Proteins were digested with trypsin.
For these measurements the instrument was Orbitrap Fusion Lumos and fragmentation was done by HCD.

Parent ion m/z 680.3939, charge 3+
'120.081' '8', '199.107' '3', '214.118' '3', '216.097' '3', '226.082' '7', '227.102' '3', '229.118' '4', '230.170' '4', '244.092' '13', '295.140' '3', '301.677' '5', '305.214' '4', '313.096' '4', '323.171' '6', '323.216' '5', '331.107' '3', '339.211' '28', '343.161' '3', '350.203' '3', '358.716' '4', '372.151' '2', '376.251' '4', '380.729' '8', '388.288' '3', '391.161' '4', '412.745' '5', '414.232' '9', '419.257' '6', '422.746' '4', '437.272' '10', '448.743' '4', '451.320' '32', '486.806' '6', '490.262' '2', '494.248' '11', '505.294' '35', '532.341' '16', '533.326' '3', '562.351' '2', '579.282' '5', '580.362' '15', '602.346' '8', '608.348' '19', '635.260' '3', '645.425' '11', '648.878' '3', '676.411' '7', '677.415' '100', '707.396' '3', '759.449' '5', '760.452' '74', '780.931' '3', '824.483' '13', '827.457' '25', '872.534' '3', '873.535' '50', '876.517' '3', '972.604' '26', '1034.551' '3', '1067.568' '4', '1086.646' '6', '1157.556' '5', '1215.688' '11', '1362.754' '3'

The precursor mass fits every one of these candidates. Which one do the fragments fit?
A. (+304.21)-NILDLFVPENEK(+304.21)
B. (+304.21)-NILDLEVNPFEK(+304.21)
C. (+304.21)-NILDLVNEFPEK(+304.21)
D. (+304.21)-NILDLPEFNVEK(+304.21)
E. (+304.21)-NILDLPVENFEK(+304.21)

C fits best. The b and y ion matches total 7 for A, 10 for B, 16 for C, 7 for D and 7 for E.

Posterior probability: 0.99
Assigned peaks: 677.415 y(3); 760.452 b(4); 873.535 b(5); 451.320 y(1); 339.211 y(3)(2+); 972.604 b(6); 532.341 b(2); 580.362 y(2); 824.483 y(4); 244.092 int. NE; 645.425 b(3); 1215.688 b(8); 120.081 immonium F; 226.082 int. NE-H2O; 419.257 b(1); 1086.646 b(7); 412.745 y(4)(2+); 229.118 int. LD; 305.214 tag ion; 1067.568 y(6); 391.161 int. NEF; 214.118 int. VN; 1362.754 b(9); 227.102 int. PE; 343.161 int. VNE; 199.107 int. PE-CO; 216.097 int. NE-CO; 562.351 y(2)-H2O